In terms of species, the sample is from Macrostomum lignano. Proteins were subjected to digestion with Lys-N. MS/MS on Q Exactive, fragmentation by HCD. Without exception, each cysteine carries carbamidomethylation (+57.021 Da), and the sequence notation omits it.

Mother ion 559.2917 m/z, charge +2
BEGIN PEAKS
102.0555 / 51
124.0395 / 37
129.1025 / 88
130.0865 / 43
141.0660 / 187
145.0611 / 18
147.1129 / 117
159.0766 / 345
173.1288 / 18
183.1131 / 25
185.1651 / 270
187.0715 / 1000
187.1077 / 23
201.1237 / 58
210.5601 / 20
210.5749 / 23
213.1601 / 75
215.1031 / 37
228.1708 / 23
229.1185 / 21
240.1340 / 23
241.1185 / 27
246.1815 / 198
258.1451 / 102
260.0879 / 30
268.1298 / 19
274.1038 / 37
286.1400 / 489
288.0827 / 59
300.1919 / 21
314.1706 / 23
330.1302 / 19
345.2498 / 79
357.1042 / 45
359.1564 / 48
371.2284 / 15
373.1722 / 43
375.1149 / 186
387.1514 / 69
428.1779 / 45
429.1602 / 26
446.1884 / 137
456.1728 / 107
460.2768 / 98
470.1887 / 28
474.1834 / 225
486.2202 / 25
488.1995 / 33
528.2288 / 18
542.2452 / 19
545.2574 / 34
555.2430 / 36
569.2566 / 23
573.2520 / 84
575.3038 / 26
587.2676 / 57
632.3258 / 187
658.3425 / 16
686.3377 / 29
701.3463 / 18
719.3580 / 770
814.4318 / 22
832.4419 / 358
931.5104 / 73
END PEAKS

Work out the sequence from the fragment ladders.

The precursor sits at m/z 559.2917 with charge 2+, so the neutral mass is 1116.569 Da.

y series read C-terminus first; origin at water plus a proton (19.018):
y1 147.1129: +128.0951 = K
y2 246.1815: +99.0686 = V
y3 345.2498: +99.0683 = V
y4 460.2768: +115.0270 = D
y5 575.3038: +115.0270 = D
y6 632.3258: +57.0220 = G
y7 719.3580: +87.0322 = S
y8 832.4419: +113.0839 = L/I
y9 931.5104: +99.0685 = V
From the final y ion to the whole peptide (MH+): 186.07 = a gap (could be W, or A + D, or E + G, in either order)

b ions read from the N-terminal end; the starting point is a proton (1.007):
b ion 187.0715: +186.0642 = a gap (could be W, or A + D, or E + G, in either order)
b ion 286.1400: +99.0685 = V

So far the sequence reads <gap 186.0642>VLSGDDVVK, with masses in place of the unread parts. Read L as L or I.

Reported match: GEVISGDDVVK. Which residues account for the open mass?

The gap of 186.0642 is GE, calculated 186.064.
Calculated mass 1116.566 Da; observed 1116.569 Da.

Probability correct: 99%
Assigned peaks: b2 = 187.0715, y7 = 719.3580, b3 = 286.1400, y8 = 832.4419, a2 = 159.0766, internal VI-CO = 185.1651, y2 = 246.1815, y6 = 632.3258, internal SGDD = 375.1149, y1 = 147.1129, a3 = 258.1451, y4 = 460.2768, y1-H2O = 129.1025, y3 = 345.2498, internal VI = 213.1601, y9 = 931.5104, internal GDDV = 387.1514, internal GDD = 288.0827, internal IS = 201.1237, imm E = 102.0555, y1-NH3 = 130.0865, internal ISGD = 373.1722, internal DV = 215.1031, internal SGD = 260.0879, y5 = 575.3038, internal IS-H2O = 183.1131, y2-H2O = 228.1708, internal DVV = 314.1706, internal DV-CO = 187.1077, y8-H2O = 814.4318, internal EV = 229.1185, internal VIS = 300.1919, internal DDV = 330.1302, b3-H2O = 268.1298, y7-H2O = 701.3463, internal IS-CO = 173.1288, internal SG = 145.0611